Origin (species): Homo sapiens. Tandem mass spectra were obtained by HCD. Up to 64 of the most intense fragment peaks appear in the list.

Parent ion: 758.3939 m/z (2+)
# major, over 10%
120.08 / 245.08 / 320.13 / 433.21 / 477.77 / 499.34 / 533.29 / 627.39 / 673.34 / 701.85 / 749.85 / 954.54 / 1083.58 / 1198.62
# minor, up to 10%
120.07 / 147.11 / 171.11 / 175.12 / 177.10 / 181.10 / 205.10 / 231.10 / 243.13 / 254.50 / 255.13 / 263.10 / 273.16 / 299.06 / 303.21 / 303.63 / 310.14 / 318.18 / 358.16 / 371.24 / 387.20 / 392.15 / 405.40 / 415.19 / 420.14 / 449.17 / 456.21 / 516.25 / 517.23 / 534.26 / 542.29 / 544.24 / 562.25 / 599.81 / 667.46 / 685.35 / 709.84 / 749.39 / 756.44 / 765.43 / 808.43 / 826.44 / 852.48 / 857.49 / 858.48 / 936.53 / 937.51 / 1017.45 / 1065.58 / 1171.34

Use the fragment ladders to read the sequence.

The precursor, m/z 758.3939 with charge state 2+, has neutral mass 1514.773 Da.

y series (read from the C-terminus; start 19.018, water plus a proton):
y1 147.11: +128.09 = K
y2 303.21: +156.10 = R
y4 499.34: +196.13 = a mass that would fit P + V
y5 627.39: +128.05 = Q
y6 756.44: +129.05 = E
y7 857.49: +101.05 = T
y8 954.54: +97.05 = P
y9 1083.58: +129.04 = E
y10 1198.62: +115.04 = D
Between the last y ion and the whole peptide (MH+): 317.16 = a stretch of undetermined residues

Here is the b series, read from the N-terminus and starting from a proton (1.007):
b2 171.11: +170.10 = a mass that would fit A + V, or G + L/I
b3 318.18: +147.07 = F
b4 433.21: +115.03 = D
b5 562.25: +129.04 = E
b? 1017.45: +455.20 = a stretch of undetermined residues

Combined: [gap 170.10]FDEPTEQ[gap 196.13]RK. These steps give only the mass of each gap.

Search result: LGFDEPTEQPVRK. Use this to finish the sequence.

LG accounts for the 170.10 gap (calc. 170.106).
PV accounts for the 196.13 gap (calc. 196.121).
The peptide's calculated mass is 1514.773 Da.

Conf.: 99%
Assignments: 120.08 imm. F | 147.11 y1 | 171.11 b2 | 177.10 int(GF-CO) | 205.10 int(GF) | 231.10 int(TE) | 245.08 int(DE) | 263.10 int(FD) | 303.21 y2 | 318.18 b3 | 320.13 int(GFD) | 392.15 int(FDE) | 433.21 b4 | 449.17 int(GFDE) | 477.77 y8^2 | 499.34 y4 | 533.29 y9-H2O^2 | 534.26 a5 | 542.29 y9^2 | 544.24 b5-H2O | 562.25 b5 | 599.81 y10^2 | 627.39 y5 | 673.34 y11^2 | 685.35 b12^2 | 701.85 y12^2 | 749.39 parent-H2O^2 | 756.44 y6 | 857.49 y7 | 936.53 y8-H2O | 937.51 y8-NH3 | 954.54 y8 | 1017.45 b9 | 1065.58 y9-H2O | 1083.58 y9 | 1198.62 y10